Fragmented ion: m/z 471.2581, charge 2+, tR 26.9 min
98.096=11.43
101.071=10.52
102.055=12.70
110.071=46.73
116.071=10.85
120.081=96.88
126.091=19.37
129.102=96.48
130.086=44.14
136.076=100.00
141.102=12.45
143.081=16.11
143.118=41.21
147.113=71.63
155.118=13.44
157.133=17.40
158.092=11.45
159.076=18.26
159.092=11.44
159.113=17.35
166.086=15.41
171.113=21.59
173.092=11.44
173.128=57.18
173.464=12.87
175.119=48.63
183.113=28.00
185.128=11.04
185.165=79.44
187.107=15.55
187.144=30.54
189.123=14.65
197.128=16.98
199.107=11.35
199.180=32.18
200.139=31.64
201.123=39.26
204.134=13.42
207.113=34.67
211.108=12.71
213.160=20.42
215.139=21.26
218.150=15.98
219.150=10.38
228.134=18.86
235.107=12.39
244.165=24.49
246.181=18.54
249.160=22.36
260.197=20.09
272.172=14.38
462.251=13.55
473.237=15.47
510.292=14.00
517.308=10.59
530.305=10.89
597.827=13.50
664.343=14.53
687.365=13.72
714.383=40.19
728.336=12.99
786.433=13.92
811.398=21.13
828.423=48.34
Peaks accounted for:
147.113: y1 +K
246.181: y2 +V
510.292: y4 +TY
714.383: y6 +GF
828.423: y7 +N
228.134: b2 +IN
129.102: y1-H2O
130.086: y1-NH3
811.398: y7-NH3
211.108: b2-NH3
200.139: a2
462.251: precursor-H2O(2+)
120.081: immonium F
136.076: immonium Y
Candidates:
* INGFTYVK [98%]
Formula: C45H68N10O12
Mass error: -0.2 ppm
Intensity explained: 38%
Cleavages seen: 5 of 7
Observed mass: 940.502 Da
Order not fixed by the main ion series: G3-F4, T5-Y6

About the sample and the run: enzyme=trypsin. The fragmentation method was HCD, and the measurements were made on Orbitrap Fusion.